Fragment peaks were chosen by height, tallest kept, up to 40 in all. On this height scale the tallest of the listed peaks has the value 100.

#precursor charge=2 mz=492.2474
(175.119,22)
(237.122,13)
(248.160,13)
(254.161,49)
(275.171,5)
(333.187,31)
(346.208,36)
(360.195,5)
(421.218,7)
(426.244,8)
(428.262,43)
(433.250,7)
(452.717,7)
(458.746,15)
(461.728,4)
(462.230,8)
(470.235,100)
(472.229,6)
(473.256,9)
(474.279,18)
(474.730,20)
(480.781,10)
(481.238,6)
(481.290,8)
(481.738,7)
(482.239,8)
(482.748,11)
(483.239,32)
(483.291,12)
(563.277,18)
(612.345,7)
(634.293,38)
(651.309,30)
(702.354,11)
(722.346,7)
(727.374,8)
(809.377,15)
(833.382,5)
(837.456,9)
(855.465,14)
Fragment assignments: y1 +R 175.12, y3 +AS 333.19, y4 +E 462.23, y5 +T 563.28, y6²⁺ +R 360.20, b3 +TYR 421.22, b5 +TE 651.31, b6 +A 722.35, b7 +S 809.38, y6-NH3 702.35, a2 237.12, precursor-H2O²⁺ 483.24
Leading candidate: TYRTEASR (almost certain)
Precursor mass error: -3.0 ppm; Bond coverage: 6 of 7; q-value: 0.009; Precursor neutral mass: 982.480 Da; Residues the ladder does not order: T1-Y2

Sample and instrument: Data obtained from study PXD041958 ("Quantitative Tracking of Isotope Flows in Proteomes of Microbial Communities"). The study develops a proteomic stable isotope probing method that identifies and quantifies 15N incorporation into thousands of proteins from microbial community samples. It was validated with acid mine drainage biofilm standards of known 15N enrichment and then used to follow 15N flow from established into regrowing biofilms over time. These runs are repeat injections of one dynamic SIP sample at the first time point. Enzyme: trypsin. Peptides were fragmented with CID and the spectra were recorded on LTQ Orbitrap Velos.